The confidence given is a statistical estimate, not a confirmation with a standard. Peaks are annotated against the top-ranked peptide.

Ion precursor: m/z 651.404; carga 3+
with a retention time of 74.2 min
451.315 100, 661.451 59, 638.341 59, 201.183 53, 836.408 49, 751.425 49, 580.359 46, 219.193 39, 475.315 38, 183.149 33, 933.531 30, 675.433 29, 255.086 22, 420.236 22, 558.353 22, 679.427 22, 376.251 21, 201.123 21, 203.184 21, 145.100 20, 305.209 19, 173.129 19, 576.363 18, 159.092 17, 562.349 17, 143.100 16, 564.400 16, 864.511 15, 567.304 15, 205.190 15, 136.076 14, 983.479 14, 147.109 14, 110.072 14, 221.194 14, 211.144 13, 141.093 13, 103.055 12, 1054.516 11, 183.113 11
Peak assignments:
* 451.32 = y1
* 564.40 = y2
* 661.45 = y3
* 420.24 = b1
* 567.30 = b2
* 638.34 = b3
* 751.43 = b4
* 864.51 = b5
* 933.53 = b6-H2O
* 305.21 = intact tag
Potential peptides:
1) [+304.2054]-DFALLSLQVPLK[+304.2054] (prob. 99%)
Modifications: an iTRAQ 8-plex tag on the N-terminus and an iTRAQ 8-plex tag on K12
Elemental formula: C78[13C]14H154N20[15N]2O23
Monoisotopic mass: 1951.1968 Da
Explained intensity: 37%
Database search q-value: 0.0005
Observed mass: 1951.190 Da
Residues whose order the peaks leave open: S6-V9
Likely interfering peptide: [+304.2054]-AVMDDFAAFVEK[+304.2054], 3+, precursor 651.02. Ions: b2 475.32, y2 580.36, y3 679.43, b5 836.41, b6 983.48, b7 1054.52

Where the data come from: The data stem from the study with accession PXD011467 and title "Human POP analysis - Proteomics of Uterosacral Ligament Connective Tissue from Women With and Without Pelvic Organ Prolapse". Organism: Homo sapiens. Experimental condition: material: uterosacral ligament connective tissue. For digestion, trypsin was used. The instrument used was Q Exactive.